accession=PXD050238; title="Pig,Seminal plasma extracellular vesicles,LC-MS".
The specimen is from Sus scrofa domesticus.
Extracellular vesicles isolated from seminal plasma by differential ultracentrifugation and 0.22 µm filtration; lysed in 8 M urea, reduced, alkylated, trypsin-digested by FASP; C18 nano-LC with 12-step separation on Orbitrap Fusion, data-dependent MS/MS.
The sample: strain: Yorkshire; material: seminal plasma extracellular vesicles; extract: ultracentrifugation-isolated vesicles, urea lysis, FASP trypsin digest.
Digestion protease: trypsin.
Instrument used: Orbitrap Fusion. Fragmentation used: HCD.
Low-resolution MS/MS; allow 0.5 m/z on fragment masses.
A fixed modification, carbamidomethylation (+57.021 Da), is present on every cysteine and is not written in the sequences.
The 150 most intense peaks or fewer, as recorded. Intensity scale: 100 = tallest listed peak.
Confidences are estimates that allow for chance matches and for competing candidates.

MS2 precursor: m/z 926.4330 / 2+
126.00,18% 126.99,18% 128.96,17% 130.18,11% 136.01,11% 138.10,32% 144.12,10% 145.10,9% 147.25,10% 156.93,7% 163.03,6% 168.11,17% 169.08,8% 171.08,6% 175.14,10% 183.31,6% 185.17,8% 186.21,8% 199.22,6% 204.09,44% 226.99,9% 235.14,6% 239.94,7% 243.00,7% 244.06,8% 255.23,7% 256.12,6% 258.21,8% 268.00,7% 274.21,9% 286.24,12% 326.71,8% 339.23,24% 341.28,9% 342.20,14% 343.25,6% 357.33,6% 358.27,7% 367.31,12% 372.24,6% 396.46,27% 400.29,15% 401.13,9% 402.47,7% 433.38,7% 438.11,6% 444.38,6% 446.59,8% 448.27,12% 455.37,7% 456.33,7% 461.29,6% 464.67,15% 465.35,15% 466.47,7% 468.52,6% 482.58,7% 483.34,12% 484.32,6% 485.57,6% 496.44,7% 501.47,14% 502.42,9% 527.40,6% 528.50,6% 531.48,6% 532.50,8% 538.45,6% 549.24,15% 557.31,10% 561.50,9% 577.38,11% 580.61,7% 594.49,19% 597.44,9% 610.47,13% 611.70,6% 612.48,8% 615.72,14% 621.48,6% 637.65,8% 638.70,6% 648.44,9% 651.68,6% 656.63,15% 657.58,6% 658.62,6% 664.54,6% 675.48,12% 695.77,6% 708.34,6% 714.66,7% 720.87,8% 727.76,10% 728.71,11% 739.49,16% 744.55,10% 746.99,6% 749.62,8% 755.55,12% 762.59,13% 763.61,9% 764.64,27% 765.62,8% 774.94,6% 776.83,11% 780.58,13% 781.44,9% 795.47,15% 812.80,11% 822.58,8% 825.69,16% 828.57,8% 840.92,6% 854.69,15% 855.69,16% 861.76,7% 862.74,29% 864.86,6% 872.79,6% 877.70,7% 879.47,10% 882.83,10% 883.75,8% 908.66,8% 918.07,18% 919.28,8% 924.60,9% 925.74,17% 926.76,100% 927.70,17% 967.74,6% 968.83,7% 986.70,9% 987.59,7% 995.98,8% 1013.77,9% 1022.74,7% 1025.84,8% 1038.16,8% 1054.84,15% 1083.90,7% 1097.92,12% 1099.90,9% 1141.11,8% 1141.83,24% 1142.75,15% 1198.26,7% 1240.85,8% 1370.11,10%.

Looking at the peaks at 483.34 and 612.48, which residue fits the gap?
The gap is 129.14, which matches glutamate (E), residue mass 129.04.

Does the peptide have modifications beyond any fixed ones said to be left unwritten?
Yes. What should be reported: cyclisation to pyroglutamate on the N-terminus.

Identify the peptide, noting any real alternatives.
[Gln->pyro-Glu]-QVQGSEVSSIDEFCRK (99%)

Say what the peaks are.
147.25 y1+, 183.31 a2+, 339.23 b3+, 396.46 b4+, 455.37 a5+, 465.35 b5-H2O+, 483.34 b5+, 594.49 b6-H2O+, 610.47 y4+, 612.48 b6+, 739.49 y5+, 780.58 b8-H2O+, 854.69 y6+, 967.74 y7+, 1054.84 y8+, 1141.83 y9+, 1142.75 y9+ 13C, 1240.85 y10+

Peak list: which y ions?
y1, y4, y5, y6, y7, y8, y9 and y10.

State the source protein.
Vacuolar protein sorting-associated protein 28 homolog (VPS28, A0A8D0SK51), residues 83 to 98.